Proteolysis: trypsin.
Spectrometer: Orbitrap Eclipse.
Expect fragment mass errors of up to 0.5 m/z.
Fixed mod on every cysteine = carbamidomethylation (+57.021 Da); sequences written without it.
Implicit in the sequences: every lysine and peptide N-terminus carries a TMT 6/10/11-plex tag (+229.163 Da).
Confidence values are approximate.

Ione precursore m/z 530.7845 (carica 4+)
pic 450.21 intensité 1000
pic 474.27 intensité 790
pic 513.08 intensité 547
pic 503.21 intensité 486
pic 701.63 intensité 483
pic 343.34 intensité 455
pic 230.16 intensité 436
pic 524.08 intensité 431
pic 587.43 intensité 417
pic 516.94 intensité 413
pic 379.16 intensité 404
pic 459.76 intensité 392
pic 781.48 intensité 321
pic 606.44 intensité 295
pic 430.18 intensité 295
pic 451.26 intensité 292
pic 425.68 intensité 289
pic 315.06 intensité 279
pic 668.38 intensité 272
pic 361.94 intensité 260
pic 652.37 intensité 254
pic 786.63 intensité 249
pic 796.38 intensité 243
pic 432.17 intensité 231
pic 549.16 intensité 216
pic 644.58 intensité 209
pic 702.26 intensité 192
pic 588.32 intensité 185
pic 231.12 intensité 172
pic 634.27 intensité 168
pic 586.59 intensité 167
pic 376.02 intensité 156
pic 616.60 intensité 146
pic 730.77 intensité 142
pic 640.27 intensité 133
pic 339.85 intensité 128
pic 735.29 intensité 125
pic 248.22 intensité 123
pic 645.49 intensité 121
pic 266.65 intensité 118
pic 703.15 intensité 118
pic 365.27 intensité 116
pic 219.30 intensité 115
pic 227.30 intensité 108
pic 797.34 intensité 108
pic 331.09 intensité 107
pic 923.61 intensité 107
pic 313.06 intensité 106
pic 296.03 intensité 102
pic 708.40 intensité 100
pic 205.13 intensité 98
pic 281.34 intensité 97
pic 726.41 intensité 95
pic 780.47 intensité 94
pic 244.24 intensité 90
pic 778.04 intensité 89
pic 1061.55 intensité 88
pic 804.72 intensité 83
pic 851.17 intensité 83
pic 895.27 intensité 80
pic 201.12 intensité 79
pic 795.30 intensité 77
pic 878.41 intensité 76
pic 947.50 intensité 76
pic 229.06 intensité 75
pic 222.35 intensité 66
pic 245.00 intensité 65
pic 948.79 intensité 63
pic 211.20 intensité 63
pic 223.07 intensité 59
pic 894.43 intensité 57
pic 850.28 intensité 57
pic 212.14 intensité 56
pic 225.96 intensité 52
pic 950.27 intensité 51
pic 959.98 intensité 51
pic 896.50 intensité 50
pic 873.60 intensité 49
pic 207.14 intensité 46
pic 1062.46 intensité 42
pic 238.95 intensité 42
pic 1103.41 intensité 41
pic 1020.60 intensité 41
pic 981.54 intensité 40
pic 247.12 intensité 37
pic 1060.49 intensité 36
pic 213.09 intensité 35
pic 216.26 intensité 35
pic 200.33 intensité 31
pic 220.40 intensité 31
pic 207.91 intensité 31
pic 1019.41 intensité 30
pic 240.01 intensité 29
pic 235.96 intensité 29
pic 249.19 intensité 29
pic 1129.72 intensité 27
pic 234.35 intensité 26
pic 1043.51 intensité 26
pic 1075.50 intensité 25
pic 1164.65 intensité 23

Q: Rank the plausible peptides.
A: VADYMNHLIDIGVAGFR
Confidence: 99%

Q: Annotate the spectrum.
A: y3 379.16 | y4 450.21 | y5 549.16 | y6 606.44 | y9 947.50 | y9^2+ 474.27 | b6 923.61 | b8^2+ 587.43 | b10^2+ 701.63 | b12^2+ 786.63 | y4-H2O or y12-H2O^3+ 432.17 | y4 M+1 451.26

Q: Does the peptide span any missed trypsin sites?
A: Zero missed sites.

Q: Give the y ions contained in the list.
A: y3, y4, y5, y6 and y9.

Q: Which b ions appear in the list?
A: b6, b8, b10 and b12.

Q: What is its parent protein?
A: Alpha-amylase 1 (Amy1, P00687), residues 194 to 210; it is shared, with other genes numbering 4.